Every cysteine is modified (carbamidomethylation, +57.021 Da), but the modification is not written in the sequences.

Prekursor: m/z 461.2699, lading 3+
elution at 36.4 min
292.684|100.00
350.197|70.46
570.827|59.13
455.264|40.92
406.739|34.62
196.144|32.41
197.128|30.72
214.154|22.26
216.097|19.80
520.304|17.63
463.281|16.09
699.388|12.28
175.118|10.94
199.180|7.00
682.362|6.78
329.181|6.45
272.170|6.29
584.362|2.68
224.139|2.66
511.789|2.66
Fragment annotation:
175.118  y(1)
272.170  y(2)
584.362  y(5)
292.684  y(5) 2+
699.388  y(6)
350.197  y(6) 2+
406.739  y(7) 2+
463.281  y(8) 2+
520.304  y(9) 2+
570.827  y(10) 2+
682.362  y(6)-NH3
511.789  y(9)-NH3 2+
224.139  b(2)-H2O
214.154  a(2)
455.264  precursor-H2O 3+
216.097  internal TN
329.181  internal ITN
Best candidate: QITNLIDGVRPR (prob. 99%)
Modified residues: none; Chemical formula: C59H104N20O18; Calculated monoisotopic mass: 1380.7837 Da; Mass error: +3.0 ppm; Matched intensity: 86%; Cleavages seen: 8 of 11; Neutral mass: 1380.788 Da; Stretches of unproven order: Q1-I2, G8-R10

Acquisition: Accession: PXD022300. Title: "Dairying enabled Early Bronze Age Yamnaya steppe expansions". Ancient dental calculus from individuals of the western Eurasian steppe, from the Eneolithic to the Late Bronze Age, was analysed by shotgun palaeoproteomics. The aim was to detect dietary milk proteins and their animal source, and to test whether dairying began at the start of the Early Bronze Age. Each run is one individual's calculus extract. Sample conditions: organism: Homo sapiens; material: dental calculus (ancient). Protease used: trypsin. Note that the instrument was Q Exactive HF.